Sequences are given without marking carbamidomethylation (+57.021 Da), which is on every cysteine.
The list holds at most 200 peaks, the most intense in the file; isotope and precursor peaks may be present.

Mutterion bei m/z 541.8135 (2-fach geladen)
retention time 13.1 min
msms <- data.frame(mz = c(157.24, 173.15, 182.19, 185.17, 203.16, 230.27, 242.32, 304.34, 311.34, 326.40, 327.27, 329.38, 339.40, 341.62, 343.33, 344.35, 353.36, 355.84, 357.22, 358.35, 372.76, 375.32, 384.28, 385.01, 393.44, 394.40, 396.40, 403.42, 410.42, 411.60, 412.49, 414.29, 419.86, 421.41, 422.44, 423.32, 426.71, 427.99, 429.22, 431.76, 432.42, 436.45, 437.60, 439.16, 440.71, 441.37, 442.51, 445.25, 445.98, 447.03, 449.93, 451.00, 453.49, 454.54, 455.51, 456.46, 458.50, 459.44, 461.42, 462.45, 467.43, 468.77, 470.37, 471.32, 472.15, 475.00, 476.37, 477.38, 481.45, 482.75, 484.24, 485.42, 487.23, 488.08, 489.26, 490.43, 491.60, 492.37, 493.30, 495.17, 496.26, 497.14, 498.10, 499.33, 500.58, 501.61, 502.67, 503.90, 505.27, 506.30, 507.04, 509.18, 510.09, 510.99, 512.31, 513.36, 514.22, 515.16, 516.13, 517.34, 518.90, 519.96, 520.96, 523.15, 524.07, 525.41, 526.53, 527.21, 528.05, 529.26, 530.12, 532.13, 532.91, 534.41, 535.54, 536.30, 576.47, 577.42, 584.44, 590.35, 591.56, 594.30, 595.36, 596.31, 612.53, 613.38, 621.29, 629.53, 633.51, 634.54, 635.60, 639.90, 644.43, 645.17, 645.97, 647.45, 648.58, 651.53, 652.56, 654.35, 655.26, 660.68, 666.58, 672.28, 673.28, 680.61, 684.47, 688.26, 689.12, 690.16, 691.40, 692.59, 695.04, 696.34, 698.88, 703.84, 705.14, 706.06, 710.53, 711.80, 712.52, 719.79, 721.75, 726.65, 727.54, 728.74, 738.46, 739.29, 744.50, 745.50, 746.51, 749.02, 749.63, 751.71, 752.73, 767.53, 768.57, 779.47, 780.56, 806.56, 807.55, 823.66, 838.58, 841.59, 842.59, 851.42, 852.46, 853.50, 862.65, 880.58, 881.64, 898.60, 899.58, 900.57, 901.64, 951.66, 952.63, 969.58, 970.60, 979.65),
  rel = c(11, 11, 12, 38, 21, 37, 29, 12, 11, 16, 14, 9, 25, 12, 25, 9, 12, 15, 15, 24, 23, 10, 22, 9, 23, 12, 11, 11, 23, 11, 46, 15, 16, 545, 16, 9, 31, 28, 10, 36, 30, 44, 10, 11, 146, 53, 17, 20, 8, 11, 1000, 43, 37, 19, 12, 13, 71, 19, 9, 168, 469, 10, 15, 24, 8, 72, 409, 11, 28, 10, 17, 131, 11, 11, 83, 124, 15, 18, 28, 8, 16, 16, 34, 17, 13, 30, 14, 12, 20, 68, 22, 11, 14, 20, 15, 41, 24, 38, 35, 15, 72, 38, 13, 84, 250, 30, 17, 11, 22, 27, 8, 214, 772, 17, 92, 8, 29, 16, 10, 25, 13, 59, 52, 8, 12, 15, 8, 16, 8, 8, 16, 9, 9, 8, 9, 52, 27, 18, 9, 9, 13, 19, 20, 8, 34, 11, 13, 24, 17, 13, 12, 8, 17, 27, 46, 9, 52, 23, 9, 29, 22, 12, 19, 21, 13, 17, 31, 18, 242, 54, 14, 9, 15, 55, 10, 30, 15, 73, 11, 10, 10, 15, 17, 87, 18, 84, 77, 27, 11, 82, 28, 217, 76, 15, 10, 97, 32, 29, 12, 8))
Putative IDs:
1. LAGPPGTGKTAL, probability 99%
Modifications: none | Chemical formula: C48H83N13O15 | Cleavages seen: 11 of 11 | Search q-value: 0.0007 | From protein: RuvB-like 1 (RUVBL1, Q9Y265) | Residues: 68-79 | Measured neutral mass: 1081.612 Da
Assignments:
- y2, 203.16
- y4, 432.42
- y5, 489.26
- y6, 590.35
- y7, 647.45
- y8, 744.50
- y9, 841.59
- y9 2+, 421.41
- y10, 898.60
- y10 2+, 449.93
- y11, 969.58
- y11 2+, 485.42
- b3, 242.32
- b4, 339.40
- b5, 436.45
- b6, 493.30
- b9, 779.47
- b10, 880.58
- b11, 951.66
- b7-H2O, 576.47
- b11-H2O 2+, 467.43
- b11 2+ or y11-H2O 2+, 476.37
- prec-H2O 2+, 532.91
- b5 isotope, 437.60
- y7 isotope, 648.58
- y8 isotope, 745.50
- b9 isotope, 780.56
- y9 isotope, 842.59
- y10 isotope, 899.58
- y11 isotope, 970.60

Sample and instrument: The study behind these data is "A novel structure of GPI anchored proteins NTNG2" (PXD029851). Organism(s): Homo sapiens. Conditions of this sample: strain: Expi293F; material: purified protein from PI-PLC-released cell supernatant; genotype: transient expression of HA-NTNG2; extract: HA affinity purification, in-gel chymotrypsin digest. Digestion was done with chymotrypsin. Acquisition was done on LTQ Orbitrap Velos. Fragment masses are of low resolution, good to about 0.5 m/z.